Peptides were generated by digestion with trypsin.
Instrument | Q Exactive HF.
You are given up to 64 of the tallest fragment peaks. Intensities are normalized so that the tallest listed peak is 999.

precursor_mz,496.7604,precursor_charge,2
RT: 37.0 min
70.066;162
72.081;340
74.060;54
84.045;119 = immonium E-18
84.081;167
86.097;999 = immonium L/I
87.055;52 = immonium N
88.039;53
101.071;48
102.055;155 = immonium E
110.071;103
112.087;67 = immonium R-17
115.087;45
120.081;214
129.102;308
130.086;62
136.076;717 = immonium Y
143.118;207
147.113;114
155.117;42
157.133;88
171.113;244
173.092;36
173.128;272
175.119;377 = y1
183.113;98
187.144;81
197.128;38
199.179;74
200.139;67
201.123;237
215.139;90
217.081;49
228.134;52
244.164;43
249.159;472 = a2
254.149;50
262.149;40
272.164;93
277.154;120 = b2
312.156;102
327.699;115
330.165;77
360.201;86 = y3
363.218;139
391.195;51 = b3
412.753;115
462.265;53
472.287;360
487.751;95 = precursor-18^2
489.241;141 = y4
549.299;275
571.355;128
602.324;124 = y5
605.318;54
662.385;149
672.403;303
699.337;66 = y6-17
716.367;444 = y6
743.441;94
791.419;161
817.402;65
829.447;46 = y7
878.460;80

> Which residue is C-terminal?
Arginine, written R.

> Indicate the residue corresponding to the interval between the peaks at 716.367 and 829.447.
gap=113.080; residue=leucine or isoleucine (L/I); residue mass=113.084

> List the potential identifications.
YLNLEANR (firm)

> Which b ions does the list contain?
b2 and b3.